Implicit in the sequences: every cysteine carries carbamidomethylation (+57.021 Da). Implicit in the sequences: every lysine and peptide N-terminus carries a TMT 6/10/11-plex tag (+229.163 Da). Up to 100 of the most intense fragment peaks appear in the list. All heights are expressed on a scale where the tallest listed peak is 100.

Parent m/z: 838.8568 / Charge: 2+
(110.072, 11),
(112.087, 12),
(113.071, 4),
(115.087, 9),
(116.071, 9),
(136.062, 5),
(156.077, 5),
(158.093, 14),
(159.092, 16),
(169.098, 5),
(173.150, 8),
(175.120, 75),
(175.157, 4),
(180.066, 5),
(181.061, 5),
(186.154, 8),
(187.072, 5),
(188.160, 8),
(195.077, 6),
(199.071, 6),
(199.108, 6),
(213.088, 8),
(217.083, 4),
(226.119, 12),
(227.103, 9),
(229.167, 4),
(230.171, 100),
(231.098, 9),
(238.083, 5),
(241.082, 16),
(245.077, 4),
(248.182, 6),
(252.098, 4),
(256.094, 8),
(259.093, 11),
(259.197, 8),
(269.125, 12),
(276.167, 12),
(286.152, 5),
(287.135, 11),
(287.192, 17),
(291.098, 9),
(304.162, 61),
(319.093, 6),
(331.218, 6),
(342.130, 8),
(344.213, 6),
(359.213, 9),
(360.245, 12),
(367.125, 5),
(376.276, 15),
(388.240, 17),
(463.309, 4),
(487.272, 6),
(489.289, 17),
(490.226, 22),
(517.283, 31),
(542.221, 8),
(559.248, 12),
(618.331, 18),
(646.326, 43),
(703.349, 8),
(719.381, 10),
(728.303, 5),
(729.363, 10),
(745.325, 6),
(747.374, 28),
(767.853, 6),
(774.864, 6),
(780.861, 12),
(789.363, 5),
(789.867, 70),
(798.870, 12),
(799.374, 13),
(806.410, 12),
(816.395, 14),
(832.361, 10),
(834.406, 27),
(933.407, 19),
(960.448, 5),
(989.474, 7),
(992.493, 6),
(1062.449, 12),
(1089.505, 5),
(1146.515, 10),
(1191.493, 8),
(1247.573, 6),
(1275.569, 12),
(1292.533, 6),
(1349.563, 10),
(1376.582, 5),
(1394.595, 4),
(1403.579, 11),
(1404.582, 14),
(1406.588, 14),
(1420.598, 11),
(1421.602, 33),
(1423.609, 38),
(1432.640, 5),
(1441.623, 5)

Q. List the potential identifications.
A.
* GTEETSWS(ph)GEER, confident

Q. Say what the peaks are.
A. 230.171: whole tag, 175.120: y1+, 789.867: precursor-H3PO4++, 304.162: y2+, 646.326: b4+, 517.283: b3+, 747.374: b5+, 834.406: b6+, 490.226: y4+, 933.407: y8-H3PO4+, 618.331: a4+, 287.192: b1+, 489.289: a3+, 388.240: b2+, 241.082: internal-EE-H2O, 159.092: immonium W, 158.093: y1-NH3+, 816.395: b6-H2O+, 360.245: a2+, 559.248: y5-H3PO4+, 112.087: immonium R-NH3, 1062.449: y9-H3PO4+, 1275.569: b10-H3PO4+, 806.410: a6+, 259.093: internal-EE, 287.135: y2-NH3+, 832.361: y7-H3PO4+, 719.381: a5+, 729.363: b5-H2O+, 231.098: internal-TE, 1191.493: y10-H3PO4+, 213.088: internal-TE-H2O, 259.197: a1+, 745.325: y6-H3PO4+, 1292.533: y11-H3PO4+, 286.152: y2-H2O+, 1089.505: b8-H3PO4+, 187.072: internal-GE

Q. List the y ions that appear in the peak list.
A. y1, y2 and y4.

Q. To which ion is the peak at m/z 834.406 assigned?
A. The annotation at m/z 834.406 is b6+, which stands for the first 6 residues (GTEETS), charge 1+.

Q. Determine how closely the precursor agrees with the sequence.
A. With a calculated m/z of 838.8538, the error comes to +3.6 ppm.